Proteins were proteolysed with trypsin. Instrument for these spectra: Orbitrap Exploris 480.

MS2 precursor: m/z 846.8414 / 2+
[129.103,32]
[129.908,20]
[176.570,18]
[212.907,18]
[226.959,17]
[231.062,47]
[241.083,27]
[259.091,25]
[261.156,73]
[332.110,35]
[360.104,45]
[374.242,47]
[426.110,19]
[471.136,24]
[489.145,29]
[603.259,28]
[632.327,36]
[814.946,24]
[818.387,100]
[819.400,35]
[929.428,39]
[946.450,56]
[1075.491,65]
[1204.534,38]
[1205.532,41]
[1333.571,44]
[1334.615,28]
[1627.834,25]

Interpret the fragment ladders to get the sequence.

For precursor m/z 846.8414 and charge 2+: neutral mass 1691.668 Da.

Reading from the C-terminal end, the y series starts at water plus a proton (19.018):
y2 261.156: +242.138 = tentatively E + L/I, or K + N, order unknown
y3 374.242: +113.086 = L/I
y5 632.327: +258.085 = a mass that would fit E + E
y? 818.387: +186.060 = tentatively W, or A + D, or E + G, order unknown
y? 946.450: +128.063 = Q
y? 1075.491: +129.041 = E
y? 1204.534: +129.043 = E
y? 1333.571: +129.037 = E
From the end of the y ladder to the whole peptide (MH+): 359.10 = a gap of unknown composition

Start at 1.007 (a proton) and follow the b series from the N-terminus:
b2 231.062: +230.055 = a mass that would fit D + D
b3 360.104: +129.042 = E
b4 489.145: +129.041 = E

Partial sequence: <230.055>EEEEQ<186.060><258.085>L<242.138>. I and L are not distinguished.

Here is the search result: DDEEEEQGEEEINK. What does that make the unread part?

230.055 = DD (calculated 230.054)
186.060 = GE (calculated 186.064)
258.085 = EE (calculated 258.085)
242.138 = NK (calculated 242.138)
Calculated mass 1691.665 Da; observed 1691.668 Da.

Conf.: 0.99
Labelled peaks:
261.156,y2
374.242,y3
632.327,y5
818.387,y7
946.450,y8
1075.491,y9
1204.534,y10
1333.571,y11
231.062,b2
360.104,b3
489.145,b4
129.103,y1-H2O
929.428,y8-NH3
471.136,b4-H2O
332.110,a3
241.083,int. EE-H2O
259.091,int. EE
1205.532,y10 isotope